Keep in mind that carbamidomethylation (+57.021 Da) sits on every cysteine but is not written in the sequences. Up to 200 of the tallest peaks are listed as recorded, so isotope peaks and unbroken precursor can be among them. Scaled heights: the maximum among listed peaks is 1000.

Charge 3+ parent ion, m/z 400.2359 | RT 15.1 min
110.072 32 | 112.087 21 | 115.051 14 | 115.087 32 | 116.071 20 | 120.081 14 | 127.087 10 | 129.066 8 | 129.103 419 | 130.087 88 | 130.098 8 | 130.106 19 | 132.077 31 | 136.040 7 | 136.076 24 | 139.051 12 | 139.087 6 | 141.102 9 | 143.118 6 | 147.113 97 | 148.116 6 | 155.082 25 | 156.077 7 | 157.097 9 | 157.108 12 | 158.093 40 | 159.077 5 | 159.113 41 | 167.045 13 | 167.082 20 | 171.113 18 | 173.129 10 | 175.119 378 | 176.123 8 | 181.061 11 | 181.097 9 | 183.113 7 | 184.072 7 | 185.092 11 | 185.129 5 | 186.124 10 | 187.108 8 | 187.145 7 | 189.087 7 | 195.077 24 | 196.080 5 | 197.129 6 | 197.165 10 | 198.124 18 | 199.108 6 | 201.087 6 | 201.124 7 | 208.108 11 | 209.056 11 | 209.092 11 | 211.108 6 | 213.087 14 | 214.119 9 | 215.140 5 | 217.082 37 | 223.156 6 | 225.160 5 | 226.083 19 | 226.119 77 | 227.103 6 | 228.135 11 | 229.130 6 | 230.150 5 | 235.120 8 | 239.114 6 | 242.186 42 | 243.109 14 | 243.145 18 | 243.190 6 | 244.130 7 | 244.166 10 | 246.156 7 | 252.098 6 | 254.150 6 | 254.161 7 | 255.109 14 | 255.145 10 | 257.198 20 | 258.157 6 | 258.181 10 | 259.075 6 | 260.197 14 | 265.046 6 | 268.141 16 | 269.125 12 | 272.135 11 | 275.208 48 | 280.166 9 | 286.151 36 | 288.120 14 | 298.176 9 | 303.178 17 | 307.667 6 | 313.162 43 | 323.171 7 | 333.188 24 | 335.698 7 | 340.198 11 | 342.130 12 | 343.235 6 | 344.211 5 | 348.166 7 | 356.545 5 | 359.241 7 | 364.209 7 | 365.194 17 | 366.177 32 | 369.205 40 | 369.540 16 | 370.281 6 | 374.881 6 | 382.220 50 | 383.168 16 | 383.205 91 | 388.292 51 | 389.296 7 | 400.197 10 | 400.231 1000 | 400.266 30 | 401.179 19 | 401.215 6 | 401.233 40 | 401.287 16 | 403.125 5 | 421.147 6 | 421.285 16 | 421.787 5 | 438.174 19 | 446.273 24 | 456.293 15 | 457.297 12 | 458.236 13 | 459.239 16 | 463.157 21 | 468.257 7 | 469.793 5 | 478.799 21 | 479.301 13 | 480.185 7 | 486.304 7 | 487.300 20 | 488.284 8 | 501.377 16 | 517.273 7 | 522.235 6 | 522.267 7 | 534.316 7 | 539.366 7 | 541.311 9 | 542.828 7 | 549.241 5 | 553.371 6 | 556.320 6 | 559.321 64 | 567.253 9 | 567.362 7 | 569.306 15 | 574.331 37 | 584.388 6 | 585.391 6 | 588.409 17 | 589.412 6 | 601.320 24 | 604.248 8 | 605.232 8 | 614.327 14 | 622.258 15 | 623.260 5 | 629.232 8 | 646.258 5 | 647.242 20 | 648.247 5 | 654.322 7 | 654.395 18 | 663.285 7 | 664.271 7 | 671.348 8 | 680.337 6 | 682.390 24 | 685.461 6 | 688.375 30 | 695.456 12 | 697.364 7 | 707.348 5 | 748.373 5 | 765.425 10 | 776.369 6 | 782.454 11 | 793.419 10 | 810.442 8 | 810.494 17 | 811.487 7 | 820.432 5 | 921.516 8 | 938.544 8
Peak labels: 112.087 (immonium R-NH3) | 129.103 (y1-H2O) | 130.087 (y1-NH3) | 130.106 (y1-H2O isotope) | 147.113 (y1) | 148.116 (y1 isotope) | 226.083 (b2-NH3) | 243.109 (b2) | 257.198 (y2-H2O) | 258.181 (y2-NH3) | 275.208 (y2) | 343.235 (y6^2) | 370.281 (y3-H2O) | 388.292 (y3) | 389.296 (y3 isotope) | 421.285 (y7^2) | 421.787 (y7^2 isotope) | 469.793 (y8-H2O^2) | 478.799 (y8^2) | 479.301 (y8^2 isotope) | 501.377 (y4) | 534.316 (y9-NH3^2) | 542.828 (y9^2) | 588.409 (y5) | 589.412 (y5 isotope) | 685.461 (y6)
Best match: NQDRPSLLKK 90%
Modifications: none; Elemental formula: C51H91N17O16; Calculated mass: 1197.6830 Da; Intensity explained: 20%; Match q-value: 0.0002; Measured neutral mass: 1197.686 Da; Order not fixed by the main ion series: none

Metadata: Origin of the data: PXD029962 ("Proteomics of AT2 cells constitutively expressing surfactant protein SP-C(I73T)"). Source organism: Mus musculus. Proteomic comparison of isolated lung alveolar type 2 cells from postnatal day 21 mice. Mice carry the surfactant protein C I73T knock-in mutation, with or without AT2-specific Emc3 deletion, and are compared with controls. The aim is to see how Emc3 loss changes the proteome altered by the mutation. Sample details: strain: C57BL/6J; material: isolated lung alveolar type 2 cells; genotype: Sftpc I73T knock-in with Emc3 deletion in AT2 cells (I73T/CreERT;Emc3 flox/flox). Protease: trypsin. Instrument: Q Exactive HF, HCD.